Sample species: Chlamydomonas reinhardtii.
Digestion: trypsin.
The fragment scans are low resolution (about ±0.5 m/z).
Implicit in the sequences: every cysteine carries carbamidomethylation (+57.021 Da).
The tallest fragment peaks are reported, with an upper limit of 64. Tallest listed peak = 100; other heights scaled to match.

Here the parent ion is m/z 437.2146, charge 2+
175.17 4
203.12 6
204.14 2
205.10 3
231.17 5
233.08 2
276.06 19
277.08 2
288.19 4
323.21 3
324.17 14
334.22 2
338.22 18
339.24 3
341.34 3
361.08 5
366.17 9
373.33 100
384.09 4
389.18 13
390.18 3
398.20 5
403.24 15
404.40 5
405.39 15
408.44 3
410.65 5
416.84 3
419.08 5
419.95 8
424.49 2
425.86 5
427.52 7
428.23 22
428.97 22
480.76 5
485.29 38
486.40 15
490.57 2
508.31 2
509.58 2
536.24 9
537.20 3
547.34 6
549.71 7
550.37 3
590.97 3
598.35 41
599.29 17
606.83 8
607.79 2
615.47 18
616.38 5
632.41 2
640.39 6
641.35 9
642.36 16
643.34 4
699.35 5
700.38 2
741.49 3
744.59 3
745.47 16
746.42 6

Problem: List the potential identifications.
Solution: GAM[+15.9949]IFYR
Assignment confidence: almost certain, 99%

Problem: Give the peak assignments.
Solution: y1 at 175.17, b3 at 276.06, y2 at 338.22, y5^2+ at 373.33, b4 at 389.18, b4 13C at 390.18, precursor-H2O^2+ at 428.23, y3 at 485.29, y3 13C at 486.40, a5 at 508.31, b5 at 536.24, b5 13C at 537.20, y4 at 598.35, y4 13C at 599.29, b6 at 699.35, b6 13C at 700.38, y5 at 745.47, y5 13C at 746.42

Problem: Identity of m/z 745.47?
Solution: The peak at m/z 745.47 belongs to y5, i.e. the last 5 residues (MIFYR), charge 1+.

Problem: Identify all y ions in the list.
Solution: y1, y2, y3, y4 and y5.